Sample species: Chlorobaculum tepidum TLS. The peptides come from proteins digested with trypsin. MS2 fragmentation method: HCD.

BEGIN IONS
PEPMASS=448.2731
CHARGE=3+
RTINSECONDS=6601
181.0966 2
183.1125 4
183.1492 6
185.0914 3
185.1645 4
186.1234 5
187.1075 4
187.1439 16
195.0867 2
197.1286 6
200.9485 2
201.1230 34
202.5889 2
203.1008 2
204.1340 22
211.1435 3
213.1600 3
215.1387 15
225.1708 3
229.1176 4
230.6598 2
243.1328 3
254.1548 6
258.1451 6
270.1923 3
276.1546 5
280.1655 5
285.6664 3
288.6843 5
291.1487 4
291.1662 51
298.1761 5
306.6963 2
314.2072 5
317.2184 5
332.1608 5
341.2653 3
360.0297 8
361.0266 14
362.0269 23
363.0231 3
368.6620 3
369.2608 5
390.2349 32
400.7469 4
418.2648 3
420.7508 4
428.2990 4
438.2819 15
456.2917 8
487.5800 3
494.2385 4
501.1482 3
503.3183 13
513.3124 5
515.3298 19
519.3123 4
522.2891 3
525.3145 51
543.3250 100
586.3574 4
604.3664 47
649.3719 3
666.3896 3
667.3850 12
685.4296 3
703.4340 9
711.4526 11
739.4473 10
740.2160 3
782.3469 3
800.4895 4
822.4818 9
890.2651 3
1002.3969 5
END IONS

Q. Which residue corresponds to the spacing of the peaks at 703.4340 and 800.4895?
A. Taking the difference yields 97.0555, in agreement with proline (P), residue mass 97.0528.

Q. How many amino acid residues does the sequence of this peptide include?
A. 13 residues in total.

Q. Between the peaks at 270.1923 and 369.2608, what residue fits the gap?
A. The difference is 99.0685, which corresponds to valine (V), residue mass 99.0684.

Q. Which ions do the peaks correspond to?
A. 204.1340 y2 +GK; 291.1662 y3 +S; 390.2349 y4 +V; 503.3183 y5 +L; 604.3664 y6 +T; 703.4340 y7 +V; 800.4895 y8 +P; 400.7469 y8²⁺; 270.1923 b2 +RL; 369.2608 b3 +V; 456.2917 b4 +S; 543.3250 b5 +S; 739.4473 b7 +PV; 420.7508 b8²⁺ +T; 186.1234 y2-H2O; 187.1075 y2-NH3; 586.3574 y6-H2O; 685.4296 y7-H2O; 438.2819 b4-H2O; 525.3145 b5-H2O; 822.4818 b8-H2O; 341.2653 a3; 428.2990 a4; 515.3298 a5; 711.4526 a7; 183.1125 internal VT-H2O; 185.0914 internal SP; 185.1645 internal LV-CO; 187.1439 internal TL-CO; 197.1286 internal PV; 201.1230 internal VT; 213.1600 internal LV; 215.1387 internal TL; 280.1655 internal PVT-H2O; 298.1761 internal PVT; 314.2072 internal VTL

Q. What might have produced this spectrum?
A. {"RLVSSPVTLVSGK": "99%"}